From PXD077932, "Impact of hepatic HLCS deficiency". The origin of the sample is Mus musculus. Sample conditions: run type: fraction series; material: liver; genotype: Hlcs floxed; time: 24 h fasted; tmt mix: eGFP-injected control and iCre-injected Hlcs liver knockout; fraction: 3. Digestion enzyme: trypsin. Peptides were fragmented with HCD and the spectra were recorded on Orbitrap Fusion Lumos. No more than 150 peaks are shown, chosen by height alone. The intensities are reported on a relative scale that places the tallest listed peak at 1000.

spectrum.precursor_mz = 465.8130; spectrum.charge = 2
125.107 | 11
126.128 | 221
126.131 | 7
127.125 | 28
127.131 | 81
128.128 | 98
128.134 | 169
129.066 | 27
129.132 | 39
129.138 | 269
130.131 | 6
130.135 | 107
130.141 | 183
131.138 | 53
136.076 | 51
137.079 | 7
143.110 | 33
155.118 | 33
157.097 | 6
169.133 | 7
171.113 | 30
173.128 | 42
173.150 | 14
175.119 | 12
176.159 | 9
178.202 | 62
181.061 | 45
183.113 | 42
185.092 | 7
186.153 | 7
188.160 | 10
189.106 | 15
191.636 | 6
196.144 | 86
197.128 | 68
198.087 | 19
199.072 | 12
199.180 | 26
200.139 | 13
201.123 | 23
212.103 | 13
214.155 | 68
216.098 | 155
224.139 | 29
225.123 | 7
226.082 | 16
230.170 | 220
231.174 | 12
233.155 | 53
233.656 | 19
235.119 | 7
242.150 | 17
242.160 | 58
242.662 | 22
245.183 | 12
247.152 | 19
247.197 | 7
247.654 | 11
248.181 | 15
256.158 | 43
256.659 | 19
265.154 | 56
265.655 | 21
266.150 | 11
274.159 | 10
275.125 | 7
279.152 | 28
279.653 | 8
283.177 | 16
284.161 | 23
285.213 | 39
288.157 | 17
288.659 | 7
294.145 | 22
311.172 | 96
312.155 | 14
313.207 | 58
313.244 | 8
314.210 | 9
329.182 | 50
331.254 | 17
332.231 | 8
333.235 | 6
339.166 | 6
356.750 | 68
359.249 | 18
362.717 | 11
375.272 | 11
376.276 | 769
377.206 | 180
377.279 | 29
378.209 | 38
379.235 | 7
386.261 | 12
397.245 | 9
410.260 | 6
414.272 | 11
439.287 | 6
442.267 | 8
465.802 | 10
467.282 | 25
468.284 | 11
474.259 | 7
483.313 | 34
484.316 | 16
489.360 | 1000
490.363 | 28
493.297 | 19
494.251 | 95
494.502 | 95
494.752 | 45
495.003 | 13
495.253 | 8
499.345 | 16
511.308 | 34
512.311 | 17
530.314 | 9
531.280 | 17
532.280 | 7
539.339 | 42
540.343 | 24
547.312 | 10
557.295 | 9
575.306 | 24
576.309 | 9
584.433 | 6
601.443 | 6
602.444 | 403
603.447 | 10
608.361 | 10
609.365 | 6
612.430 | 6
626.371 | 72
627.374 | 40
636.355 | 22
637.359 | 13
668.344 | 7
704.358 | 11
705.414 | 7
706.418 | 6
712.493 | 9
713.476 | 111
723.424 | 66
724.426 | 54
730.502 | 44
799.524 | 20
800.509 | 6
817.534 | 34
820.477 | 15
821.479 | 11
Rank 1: IAGSIIK[TMT6plex]
How sure: 0.95
Close rivals: none in contention
Modifications: a TMT 6/10/11-plex tag on K7; Molecular formula: C40[13C]4H80N9[15N]O11; Calculated monoisotopic mass: 929.6113 Da; Precursor error: +0.2 ppm; Share of listed intensity explained: 62%; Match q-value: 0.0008; From protein: Fibrous sheath-interacting protein 2 (Fsip2, A2ARZ3); Position in protein: 5238-5244; Species: Mus musculus; Order taken from the database: A2-G3
Ions assigned: 489.360 is y2, 376.276 is y1, 602.444 is y3, 129.138 is tag reporter, 126.128 is tag reporter, 230.170 is tag ion, 130.141 is tag reporter, 128.134 is tag reporter, 216.098 is int(AGS), 130.135 is tag reporter, 128.128 is tag reporter, 311.172 is b4-H2O, 127.131 is tag reporter, 214.155 is a3, 131.138 is tag reporter, 329.182 is b4, 183.113 is int(SI-H2O), 173.128 is int(SI-CO), 129.132 is tag reporter, 817.534 is y6, 224.139 is b3-H2O, 377.279 is y1 isotope, 490.363 is y2 isotope, 127.125 is tag reporter, 129.066 is int(AG), 201.123 is int(SI), 799.524 is y6-H2O, 198.087 is int(AGS-H2O), 359.249 is y1-NH3, 242.150 is b3, 231.174 is tag ion isotope, 414.272 is a5, 603.447 is y3 isotope, 314.210 is int(SII), 442.267 is b5, 126.131 is tag reporter, 130.131 is tag reporter, 584.433 is y3-H2O, 800.509 is y6-NH3